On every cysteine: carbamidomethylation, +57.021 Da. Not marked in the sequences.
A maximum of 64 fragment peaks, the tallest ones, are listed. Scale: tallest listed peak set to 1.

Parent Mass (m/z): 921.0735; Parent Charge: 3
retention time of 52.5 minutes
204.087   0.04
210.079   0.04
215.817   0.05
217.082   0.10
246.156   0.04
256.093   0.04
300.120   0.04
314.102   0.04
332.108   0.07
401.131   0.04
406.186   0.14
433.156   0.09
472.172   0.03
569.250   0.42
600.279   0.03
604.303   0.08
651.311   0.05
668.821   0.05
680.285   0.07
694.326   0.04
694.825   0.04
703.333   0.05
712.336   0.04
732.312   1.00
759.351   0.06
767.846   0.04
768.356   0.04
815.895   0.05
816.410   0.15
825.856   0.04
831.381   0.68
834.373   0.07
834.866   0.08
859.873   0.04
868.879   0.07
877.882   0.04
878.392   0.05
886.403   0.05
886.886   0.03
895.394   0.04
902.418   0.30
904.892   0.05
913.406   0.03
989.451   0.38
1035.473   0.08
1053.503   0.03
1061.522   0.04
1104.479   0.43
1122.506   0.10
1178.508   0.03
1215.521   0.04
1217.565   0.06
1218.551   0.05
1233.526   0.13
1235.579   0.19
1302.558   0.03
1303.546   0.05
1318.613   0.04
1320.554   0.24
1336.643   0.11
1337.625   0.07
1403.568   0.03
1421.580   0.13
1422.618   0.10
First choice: S[Formyl]SSTAYMELRSLTSDDSAVYYCAR
Est. probability: 5%
Runners-up: SS[Formyl]STAYMELRSLTSDDSAVYYCAR (5%); SSS[Formyl]TAYMELRSLTSDDSAVYYCAR (5%); [Formyl]-SSSTAYMELRSLTSDDSAVYYCAR (5%)
Same sequence; the site is what is uncertain.
Measured neutral mass: 2760.199 Da
Fragment assignments under the best match:
y2: 246.156
y3: 406.186
y4: 569.250
y5: 732.312
y6: 831.381
b16-H2O 2+: 877.882
b16 2+: 886.886
y7: 902.418
y8: 989.451
y9: 1104.479
b21 2+: 1178.508

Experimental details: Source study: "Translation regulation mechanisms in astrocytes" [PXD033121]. The origin of the sample is Mus musculus. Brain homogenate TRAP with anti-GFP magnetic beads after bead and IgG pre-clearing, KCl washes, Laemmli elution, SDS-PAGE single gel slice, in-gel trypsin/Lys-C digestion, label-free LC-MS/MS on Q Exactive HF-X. The protein sample was treated with trypsin for digestion. Fragmentation type: HCD.